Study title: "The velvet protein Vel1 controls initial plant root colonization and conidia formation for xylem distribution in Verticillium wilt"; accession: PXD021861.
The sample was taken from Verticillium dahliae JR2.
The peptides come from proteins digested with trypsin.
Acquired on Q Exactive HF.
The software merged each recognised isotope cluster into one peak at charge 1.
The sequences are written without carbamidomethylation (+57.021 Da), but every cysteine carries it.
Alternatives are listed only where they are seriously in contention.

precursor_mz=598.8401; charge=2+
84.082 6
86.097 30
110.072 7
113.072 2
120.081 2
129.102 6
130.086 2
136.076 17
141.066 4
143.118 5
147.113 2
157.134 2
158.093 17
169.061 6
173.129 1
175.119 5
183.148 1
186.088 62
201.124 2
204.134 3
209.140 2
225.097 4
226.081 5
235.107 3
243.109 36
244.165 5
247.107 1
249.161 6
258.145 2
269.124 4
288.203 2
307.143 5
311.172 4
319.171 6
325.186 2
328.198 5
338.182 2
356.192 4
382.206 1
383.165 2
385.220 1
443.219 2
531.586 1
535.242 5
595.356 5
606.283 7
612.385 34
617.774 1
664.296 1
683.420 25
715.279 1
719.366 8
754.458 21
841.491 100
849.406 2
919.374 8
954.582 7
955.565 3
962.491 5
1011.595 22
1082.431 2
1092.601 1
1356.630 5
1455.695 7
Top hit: NAGISAAPINLR
Probability correct: 0.99
Next best: n/a
Formula: C51H89N17O16
Bonds covered: 8 of 11
Measured neutral mass: 1195.666 Da
Order taken from the database: N1-A2, P8-N10
Fragment ions:
86.097	imm(L/I)
158.093	a2
169.061	b2-NH3
173.129	int. IS-CO
175.119	y1
186.088	b2
201.124	int. IS
225.097	b3-H2O
226.081	b3-NH3
243.109	b3
258.145	int. GIS
288.203	y2
325.186	int. PIN
328.198	a4
338.182	b4-H2O
356.192	b4
385.220	y3-NH3
595.356	y5-NH3
612.385	y5
683.420	y6
754.458	y7
841.491	y8
954.582	y9
1011.595	y10